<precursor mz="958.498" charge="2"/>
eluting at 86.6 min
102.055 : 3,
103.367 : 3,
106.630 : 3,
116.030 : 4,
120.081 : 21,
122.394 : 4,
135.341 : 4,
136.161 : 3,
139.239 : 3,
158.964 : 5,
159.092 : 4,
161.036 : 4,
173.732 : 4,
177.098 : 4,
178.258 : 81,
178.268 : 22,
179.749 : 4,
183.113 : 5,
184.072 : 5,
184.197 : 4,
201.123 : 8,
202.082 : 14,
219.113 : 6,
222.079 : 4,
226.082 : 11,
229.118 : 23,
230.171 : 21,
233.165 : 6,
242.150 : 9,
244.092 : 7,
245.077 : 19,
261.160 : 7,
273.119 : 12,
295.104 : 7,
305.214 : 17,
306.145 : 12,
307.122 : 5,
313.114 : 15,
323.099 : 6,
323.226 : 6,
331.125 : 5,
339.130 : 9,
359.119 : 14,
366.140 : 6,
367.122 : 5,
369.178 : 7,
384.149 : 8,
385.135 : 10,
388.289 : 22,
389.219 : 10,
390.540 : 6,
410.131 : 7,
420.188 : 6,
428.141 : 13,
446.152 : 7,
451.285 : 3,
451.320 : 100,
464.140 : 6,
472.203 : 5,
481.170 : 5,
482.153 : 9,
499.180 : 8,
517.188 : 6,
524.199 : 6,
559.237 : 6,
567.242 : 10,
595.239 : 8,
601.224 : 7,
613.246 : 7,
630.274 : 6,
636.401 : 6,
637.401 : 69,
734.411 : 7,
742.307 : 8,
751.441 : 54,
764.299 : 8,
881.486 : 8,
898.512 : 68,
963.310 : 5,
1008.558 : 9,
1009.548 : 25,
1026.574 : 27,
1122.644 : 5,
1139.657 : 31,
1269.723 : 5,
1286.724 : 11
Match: LDENSAFLQFNWK[TMTpro]
How sure: 99%
Mods: a TMTpro tag on K13 | Chemical formula: C83[13C]7H131N19[15N]2O25 | Calculated monoisotopic mass: 1914.9801 Da | Explained intensity: 62% | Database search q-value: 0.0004 | Taxon: Mus musculus | Measured neutral mass: 1914.981 Da
Peaks accounted for: 102.055 [imm E]; 120.081 [imm F]; 159.092 [imm W]; 184.072 [NS-H2O internal]; 201.123 [a2]; 202.082 [NS internal]; 219.113 [AF internal]; 226.082 [EN-H2O internal]; 229.118 [b2]; 233.165 [FL-CO internal]; 242.150 [LQ internal]; 244.092 [EN internal]; 245.077 [DE internal]; 261.160 [FL internal]; 273.119 [NSA internal]; 305.214 [whole tag]; 306.145 [SAF internal]; 313.114 [ENS-H2O internal]; 331.125 [ENS internal]; 359.119 [DEN internal]; 389.219 [FLQ internal]; 420.188 [NSAF internal]; 446.152 [DENS internal]; 451.320 [y1]; 472.203 [b4]; 559.237 [b5]; 613.246 [b6-NH3]; 630.274 [b6]; 637.401 [y2]; 734.411 [y3-NH3]; 751.441 [y3]; 881.486 [y4-NH3]; 898.512 [y4]; 1009.548 [y5-NH3]; 1026.574 [y5]; 1139.657 [y6]; 1286.724 [y7]

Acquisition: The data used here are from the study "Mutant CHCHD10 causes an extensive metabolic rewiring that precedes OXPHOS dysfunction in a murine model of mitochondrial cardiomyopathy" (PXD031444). Biological source: Mus musculus. Recorded for this sample: material: heart. The digest was prepared with trypsin. Mass spectrometer Orbitrap Fusion Lumos, fragmentation HCD.